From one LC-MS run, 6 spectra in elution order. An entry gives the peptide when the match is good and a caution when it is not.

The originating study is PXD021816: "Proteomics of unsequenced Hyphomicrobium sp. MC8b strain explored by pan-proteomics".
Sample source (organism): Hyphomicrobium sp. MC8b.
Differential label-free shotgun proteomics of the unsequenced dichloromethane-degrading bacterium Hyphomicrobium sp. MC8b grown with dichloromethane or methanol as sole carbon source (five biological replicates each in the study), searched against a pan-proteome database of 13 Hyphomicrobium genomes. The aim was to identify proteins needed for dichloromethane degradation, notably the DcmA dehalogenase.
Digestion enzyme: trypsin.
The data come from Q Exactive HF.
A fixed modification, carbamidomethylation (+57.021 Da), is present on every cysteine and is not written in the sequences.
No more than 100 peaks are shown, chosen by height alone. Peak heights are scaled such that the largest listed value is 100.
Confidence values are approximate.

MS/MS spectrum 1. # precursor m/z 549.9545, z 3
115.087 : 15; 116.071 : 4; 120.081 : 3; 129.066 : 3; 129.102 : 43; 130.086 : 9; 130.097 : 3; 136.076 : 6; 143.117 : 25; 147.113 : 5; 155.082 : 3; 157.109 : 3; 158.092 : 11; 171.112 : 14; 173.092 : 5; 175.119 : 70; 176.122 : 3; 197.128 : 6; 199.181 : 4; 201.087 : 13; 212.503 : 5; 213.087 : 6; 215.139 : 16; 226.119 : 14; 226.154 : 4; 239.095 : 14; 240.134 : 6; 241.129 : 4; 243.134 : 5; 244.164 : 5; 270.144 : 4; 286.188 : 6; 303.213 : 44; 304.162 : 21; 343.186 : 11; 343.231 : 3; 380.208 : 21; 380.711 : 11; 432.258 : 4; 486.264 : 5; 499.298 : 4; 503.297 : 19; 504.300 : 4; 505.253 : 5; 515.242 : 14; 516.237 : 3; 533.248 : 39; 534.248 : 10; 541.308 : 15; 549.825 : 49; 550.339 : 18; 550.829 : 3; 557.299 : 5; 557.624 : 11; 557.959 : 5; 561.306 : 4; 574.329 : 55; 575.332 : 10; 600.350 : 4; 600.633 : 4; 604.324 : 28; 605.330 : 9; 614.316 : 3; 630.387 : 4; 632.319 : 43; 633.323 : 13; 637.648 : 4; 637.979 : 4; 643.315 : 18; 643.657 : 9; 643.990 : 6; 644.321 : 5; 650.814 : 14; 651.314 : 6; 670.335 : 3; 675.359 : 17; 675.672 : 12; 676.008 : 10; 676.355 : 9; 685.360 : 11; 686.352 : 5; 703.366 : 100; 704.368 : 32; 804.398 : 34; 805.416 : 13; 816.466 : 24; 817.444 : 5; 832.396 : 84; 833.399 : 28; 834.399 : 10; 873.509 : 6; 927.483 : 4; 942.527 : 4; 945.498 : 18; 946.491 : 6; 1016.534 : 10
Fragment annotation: -
Possible peptides: not identified
Measured neutral mass: 1646.842 Da

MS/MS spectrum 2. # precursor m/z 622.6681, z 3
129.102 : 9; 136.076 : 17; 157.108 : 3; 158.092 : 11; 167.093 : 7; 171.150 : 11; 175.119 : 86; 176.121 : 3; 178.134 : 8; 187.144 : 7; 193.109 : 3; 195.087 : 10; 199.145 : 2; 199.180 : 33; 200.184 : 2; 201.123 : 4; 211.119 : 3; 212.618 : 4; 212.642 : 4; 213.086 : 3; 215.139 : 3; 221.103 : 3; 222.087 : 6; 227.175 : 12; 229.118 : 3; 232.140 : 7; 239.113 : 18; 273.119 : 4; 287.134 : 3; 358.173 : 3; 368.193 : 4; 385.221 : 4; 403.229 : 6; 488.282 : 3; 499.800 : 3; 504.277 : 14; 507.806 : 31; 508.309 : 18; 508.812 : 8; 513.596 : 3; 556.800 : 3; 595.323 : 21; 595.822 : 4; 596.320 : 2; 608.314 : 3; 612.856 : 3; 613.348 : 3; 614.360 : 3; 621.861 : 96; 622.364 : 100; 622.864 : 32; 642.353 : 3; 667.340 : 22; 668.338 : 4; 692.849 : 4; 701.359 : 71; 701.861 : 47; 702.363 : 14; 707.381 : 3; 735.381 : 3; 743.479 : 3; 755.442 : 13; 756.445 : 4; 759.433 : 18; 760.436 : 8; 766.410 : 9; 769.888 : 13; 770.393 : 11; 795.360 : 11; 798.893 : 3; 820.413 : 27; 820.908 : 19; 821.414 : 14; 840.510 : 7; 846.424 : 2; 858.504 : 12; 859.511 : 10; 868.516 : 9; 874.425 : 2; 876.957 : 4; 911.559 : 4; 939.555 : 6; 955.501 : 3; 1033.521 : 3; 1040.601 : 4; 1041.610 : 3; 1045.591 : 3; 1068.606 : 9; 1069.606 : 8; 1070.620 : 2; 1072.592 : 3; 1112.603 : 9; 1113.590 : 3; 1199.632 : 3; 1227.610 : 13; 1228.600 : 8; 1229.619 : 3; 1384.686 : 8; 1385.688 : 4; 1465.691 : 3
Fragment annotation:
175.119,y1 +R
403.229,y3 +LD
504.277,y4 +T
667.340,y5 +Y
766.410,y6 +V
1033.521,y9 +N(-nh3)GI
595.323,y10²⁺ +R
701.359,y12²⁺ +PD
769.888,y13²⁺ +H
513.596,y13³⁺
820.413,y14²⁺ +T
876.957,y15²⁺ +L
227.175,b2 +LL
157.108,y1-H2O
158.092,y1-NH3
273.119,y2-NH3
385.221,y3-H2O
1384.686,y12-NH3
692.849,y12-NH3²⁺
199.180,a2
187.144,int. LT-CO
201.123,int. LD-CO
211.119,int. TH-CO
213.086,int. PD
215.139,int. LT
221.103,int. TH-H2O
229.118,int. LD
239.113,int. TH
136.076,imm(Y)
176.121,y1+i
200.184,a2+i
595.822,y10²⁺+i
596.320,y10²⁺+2i
668.338,y5+i
701.861,y12²⁺+i
702.363,y12²⁺+2i
770.393,y13²⁺+i
820.908,y14²⁺+i
821.414,y14²⁺+2i
1385.688,y12-NH3+i
Possible peptides:
  LLTHPDRN(-nh3)GIVYTLDR (70%)
Measured neutral mass: 1864.982 Da

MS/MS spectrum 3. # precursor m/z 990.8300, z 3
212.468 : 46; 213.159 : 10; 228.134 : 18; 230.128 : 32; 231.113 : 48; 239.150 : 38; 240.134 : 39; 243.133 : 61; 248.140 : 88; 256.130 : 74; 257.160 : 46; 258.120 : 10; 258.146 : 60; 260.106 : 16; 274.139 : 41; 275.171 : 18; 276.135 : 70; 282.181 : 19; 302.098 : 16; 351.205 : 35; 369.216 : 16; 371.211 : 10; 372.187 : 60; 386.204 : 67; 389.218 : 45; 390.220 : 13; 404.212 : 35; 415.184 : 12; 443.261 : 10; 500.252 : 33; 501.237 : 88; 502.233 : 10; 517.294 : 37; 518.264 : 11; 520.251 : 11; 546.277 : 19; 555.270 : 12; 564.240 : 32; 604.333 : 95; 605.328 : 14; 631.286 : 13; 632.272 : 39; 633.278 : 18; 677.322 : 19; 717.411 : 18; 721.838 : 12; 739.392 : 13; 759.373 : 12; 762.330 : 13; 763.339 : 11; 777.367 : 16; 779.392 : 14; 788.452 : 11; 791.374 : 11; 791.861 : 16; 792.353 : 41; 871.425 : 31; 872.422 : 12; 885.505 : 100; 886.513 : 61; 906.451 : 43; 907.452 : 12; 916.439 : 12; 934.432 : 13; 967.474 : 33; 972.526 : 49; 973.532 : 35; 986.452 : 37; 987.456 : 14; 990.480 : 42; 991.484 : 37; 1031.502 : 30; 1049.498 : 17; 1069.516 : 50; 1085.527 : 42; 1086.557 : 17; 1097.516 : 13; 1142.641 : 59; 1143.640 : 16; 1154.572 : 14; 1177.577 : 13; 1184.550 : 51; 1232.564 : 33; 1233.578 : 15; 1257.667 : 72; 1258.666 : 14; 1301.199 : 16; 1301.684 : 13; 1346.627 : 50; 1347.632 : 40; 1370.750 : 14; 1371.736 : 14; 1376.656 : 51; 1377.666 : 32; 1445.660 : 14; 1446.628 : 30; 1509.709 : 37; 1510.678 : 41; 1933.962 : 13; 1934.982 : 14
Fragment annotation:
275.171,y2 +QK
404.212,y3 +E
517.294,y4 +I
604.333,y5 +S
717.411,y6 +I
788.452,y7 +A
885.505,y8 +P
443.261,y8²⁺
972.526,y9 +S
1142.641,y11 +GL
1257.667,y12 +D
1370.750,y13 +I
1933.962,y18
276.135,b2 +QF
389.218,b3 +L
518.264,b4 +E
257.160,y2-H2O
258.146,y2-NH3
386.204,y3-H2O
1086.557,y20-H2O²⁺
258.120,b2-H2O
371.211,b3-H2O
372.187,b3-NH3
500.252,b4-H2O
501.237,b4-NH3
631.286,b5-H2O
632.272,b5-NH3
762.330,b6-H2O
1445.660,b12-NH3
791.374,b13-H2O²⁺
791.861,b13-NH3²⁺
934.432,b16-NH3²⁺
248.140,a2
243.133,int. LE
256.130,int. SPA
260.106,int. MQ
282.181,int. PAI
369.216,int. LSPA
564.240,int. PDVDH
677.322,int. PDVDHI
390.220,b3+i
633.278,b5-NH3+i
763.339,b6-H2O+i
886.513,y8+i
973.532,y9+i
1143.640,y11+i
1258.666,y12+i
Possible peptides:
  QFLEMMQKPDVDHIDGLSPAISIEQK isolated at M+1 (90%)
  QFLEMMQ(deam)KPDVDHIDGLSPAISIEQK (10%)
Deamidation and a 13C precursor both add about 1 Da.
PTMs: none
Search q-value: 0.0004
Measured neutral mass: 2969.468 Da (M+1 peak)

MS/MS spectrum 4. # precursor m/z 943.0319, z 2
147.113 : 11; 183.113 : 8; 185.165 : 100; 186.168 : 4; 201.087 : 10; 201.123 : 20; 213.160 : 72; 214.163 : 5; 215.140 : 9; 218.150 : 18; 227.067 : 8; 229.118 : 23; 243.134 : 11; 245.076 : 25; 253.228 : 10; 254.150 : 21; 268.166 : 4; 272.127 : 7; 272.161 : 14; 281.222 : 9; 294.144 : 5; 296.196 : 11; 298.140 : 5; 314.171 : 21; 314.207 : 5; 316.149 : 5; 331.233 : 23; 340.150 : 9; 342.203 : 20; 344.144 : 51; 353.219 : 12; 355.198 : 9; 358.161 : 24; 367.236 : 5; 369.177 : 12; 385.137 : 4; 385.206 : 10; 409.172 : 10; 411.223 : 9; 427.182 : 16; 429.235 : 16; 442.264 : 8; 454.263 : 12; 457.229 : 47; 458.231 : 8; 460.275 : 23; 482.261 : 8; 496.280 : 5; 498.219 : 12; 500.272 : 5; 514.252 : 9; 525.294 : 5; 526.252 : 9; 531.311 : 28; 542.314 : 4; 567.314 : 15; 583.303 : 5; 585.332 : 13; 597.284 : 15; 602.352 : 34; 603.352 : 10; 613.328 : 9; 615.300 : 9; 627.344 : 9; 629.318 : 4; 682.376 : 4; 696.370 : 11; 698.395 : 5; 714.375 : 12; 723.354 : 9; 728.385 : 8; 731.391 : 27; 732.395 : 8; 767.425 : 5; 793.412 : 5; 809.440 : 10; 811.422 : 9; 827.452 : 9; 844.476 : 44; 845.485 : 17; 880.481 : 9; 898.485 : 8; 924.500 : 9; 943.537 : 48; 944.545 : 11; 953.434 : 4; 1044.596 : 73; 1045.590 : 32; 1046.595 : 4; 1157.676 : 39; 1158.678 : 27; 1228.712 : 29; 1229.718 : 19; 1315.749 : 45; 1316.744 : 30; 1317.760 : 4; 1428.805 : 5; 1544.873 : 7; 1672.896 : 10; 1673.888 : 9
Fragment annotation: -
Possible peptides: no reliable match
Measured neutral mass: 1884.049 Da

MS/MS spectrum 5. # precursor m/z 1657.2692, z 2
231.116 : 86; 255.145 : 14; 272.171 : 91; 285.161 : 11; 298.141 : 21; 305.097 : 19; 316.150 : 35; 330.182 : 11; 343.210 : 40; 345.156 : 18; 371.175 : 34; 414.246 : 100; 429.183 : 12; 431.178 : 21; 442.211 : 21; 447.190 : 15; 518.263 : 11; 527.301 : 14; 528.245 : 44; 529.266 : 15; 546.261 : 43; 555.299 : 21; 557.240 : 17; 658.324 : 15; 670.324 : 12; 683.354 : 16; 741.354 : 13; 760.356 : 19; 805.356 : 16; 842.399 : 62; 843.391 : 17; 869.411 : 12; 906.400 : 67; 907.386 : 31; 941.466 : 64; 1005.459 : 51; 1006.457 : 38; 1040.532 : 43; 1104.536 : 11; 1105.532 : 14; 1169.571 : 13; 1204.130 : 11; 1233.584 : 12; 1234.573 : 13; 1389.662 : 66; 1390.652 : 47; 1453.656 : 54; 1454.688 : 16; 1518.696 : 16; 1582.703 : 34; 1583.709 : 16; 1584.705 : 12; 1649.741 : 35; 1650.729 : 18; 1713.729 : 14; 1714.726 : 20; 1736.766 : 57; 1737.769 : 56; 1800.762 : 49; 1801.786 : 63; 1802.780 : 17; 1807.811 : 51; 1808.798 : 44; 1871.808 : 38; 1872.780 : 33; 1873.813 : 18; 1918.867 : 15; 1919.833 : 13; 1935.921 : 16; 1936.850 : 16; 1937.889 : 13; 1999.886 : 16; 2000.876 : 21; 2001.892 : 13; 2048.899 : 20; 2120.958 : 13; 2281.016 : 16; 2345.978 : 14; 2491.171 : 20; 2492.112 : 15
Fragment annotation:
272.171,y2 +PR
343.210,y3 +A
414.246,y4 +A
529.266,y5 +D
658.324,y6 +E
805.356,y7 +M(ox)
906.400,y8 +T
1005.459,y9 +V
1104.536,y10 +V
1233.584,y11 +E
1453.656,y13 +GY
1582.703,y14 +E
1713.729,y15 +M
231.116,b2 +VM
330.182,b3 +V
546.261,b5 +SE
255.145,y2-NH3
741.354,y7-CH4SO
842.399,y8-CH4SO
941.466,y9-CH4SO
1040.532,y10-CH4SO
1389.662,y13-CH4SO
1649.741,y15-CH4SO
528.245,b5-H2O
518.263,a5
298.141,int. VSE-H2O
316.150,int. VSE
345.156,int. ICA
371.175,int. PIC
442.211,int. PICA
447.190,int. MVSE
555.299,int. PICAL
683.354,int. PICALQ
1006.457,y9+i
1105.532,y10+i
1583.709,y14+i
1584.705,y14+2i
1714.726,y15+i
Possible peptides:
  VMVSEIDPICALQAAMEGYEVVTM(ox)EDAAPR isolated at M+2 (90%)
  VMVSEIDPICALQ(deam)AAMEGYEVVTM(ox)EDAAPR isolated at M+1 (10%)
Deamidation and a 13C precursor both add about 1 Da.
PTMs: oxidation on M24
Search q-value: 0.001
Measured neutral mass: 3312.524 Da (M+2 peak)

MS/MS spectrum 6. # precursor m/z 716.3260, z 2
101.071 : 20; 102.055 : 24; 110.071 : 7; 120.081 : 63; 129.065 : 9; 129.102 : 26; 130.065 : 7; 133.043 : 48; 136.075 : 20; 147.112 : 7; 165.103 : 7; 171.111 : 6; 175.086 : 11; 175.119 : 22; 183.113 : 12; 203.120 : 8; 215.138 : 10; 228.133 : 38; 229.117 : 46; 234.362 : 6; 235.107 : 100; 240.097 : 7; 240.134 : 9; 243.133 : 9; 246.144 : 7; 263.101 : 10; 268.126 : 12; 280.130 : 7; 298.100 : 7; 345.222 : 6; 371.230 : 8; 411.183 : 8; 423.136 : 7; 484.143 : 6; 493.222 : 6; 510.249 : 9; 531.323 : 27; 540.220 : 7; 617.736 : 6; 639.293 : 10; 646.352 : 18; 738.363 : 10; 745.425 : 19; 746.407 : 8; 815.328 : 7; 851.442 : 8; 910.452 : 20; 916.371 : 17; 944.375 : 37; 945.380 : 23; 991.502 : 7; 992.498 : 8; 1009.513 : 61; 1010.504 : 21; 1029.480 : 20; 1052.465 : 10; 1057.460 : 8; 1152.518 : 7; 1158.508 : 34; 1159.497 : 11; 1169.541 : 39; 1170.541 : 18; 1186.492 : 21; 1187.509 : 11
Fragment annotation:
246.144,y2 +QV
639.293,y5 +E(na)LE
738.363,y6 +V
851.442,y7 +L
1009.513,y9 +GT
1169.541,y10 +C
263.101,b2 +DF
423.136,b3 +C
944.375,b8
1057.460,b9 +L
1186.492,b10 +E
228.133,y2-H2O
229.117,y2-NH3
991.502,y9-H2O
992.498,y9-NH3
1152.518,y10-NH3
235.107,a2
1158.508,a10
215.138,int. TL
243.133,int. LE
371.230,int. GTLV
493.222,int. VE(na)LE
101.071,imm(Q)
102.055,imm(E)
120.081,imm(F)
133.043,imm(C(cam))
945.380,b8+i
1170.541,y10+i
Possible peptides:
  DFCGTLVELEQV and a sodium ion in place of a proton (+21.982 Da), position not fixed by the fragments (90%)
Measured neutral mass: 1430.637 Da